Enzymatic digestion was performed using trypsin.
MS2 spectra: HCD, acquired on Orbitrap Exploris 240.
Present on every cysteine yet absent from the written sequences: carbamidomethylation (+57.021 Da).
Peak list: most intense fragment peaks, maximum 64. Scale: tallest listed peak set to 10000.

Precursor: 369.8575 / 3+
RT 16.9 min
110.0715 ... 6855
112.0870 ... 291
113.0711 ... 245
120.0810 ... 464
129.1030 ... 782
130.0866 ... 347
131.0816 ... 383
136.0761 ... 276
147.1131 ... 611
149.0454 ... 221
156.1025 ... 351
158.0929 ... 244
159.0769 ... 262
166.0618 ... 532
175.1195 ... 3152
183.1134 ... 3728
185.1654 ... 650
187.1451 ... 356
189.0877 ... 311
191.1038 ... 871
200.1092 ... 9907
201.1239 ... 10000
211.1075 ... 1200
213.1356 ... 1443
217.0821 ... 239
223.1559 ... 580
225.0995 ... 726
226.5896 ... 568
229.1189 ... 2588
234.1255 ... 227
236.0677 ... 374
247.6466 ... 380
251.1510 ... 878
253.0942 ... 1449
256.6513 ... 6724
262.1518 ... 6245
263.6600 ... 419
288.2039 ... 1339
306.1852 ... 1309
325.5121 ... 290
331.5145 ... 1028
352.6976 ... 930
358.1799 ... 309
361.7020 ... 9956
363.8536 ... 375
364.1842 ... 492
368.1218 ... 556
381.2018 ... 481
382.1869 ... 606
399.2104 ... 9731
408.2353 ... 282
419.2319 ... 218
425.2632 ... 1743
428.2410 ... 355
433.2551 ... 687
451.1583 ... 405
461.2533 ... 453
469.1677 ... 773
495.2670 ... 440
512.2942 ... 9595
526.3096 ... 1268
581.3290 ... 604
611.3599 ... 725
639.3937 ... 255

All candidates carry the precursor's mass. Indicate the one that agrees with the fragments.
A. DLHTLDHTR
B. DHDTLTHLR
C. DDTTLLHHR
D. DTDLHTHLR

DHDTLTHLR, listed as B. Matched b and y fragment ions: 2 for A, 11 for B, 1 for C and 7 for D.

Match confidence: 0.99
Assigned peaks:
y1: 175.12
y2: 288.20
y3: 425.26
y3^2: 213.14
y4: 526.31
y4^2: 263.66
y5: 639.39
y7^2: 428.24
y8^3: 331.51
b2: 253.09
b3: 368.12
b4: 469.17
y1-17: 158.09
y3-17: 408.24
y7-18^2: 419.23
b4-18: 451.16
a2: 225.10
parent-18^3: 363.85
parent-17^3: 364.18
imm H: 110.07
imm R-17: 112.09